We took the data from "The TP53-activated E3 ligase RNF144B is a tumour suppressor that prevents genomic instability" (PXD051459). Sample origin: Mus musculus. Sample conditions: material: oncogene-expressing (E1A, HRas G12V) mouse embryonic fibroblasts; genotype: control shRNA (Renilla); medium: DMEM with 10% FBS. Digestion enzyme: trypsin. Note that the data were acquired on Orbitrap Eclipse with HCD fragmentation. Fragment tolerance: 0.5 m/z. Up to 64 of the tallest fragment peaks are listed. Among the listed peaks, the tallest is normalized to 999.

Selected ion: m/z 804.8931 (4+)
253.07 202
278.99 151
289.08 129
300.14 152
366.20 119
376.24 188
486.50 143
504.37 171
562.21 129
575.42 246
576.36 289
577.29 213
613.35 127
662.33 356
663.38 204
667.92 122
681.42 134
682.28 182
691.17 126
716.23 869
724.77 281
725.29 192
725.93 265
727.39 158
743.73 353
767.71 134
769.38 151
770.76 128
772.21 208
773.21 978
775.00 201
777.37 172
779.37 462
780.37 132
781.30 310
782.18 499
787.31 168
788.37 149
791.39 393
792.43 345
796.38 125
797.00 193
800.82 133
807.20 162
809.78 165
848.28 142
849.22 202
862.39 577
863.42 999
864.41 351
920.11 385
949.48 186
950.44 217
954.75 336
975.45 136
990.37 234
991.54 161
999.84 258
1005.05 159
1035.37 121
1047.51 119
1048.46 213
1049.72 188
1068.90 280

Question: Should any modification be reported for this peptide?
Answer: Yes. What should be reported: carbamidomethylation on C17.

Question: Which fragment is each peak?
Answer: 253.07 is b2 | 289.08 is y2 | 366.20 is b3 | 376.24 is y3 | 504.37 is y4 | 576.36 is b10++ | 662.33 is y6 | 663.38 is y6 13C | 781.30 is b14++ | 791.39 is y7 | 862.39 is y8 | 863.42 is b15++ | 990.37 is y9 | 991.54 is y9 13C | 999.84 is b17++

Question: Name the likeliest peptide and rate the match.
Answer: DHLGDNRTELPLSLYLC(+57.02)AGTQAESAQSNR (high)

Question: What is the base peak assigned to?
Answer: The peak at m/z 863.42 is assigned to b15++, which represents the first 15 residues (DHLGDNRTELPLSLY), charge 2+.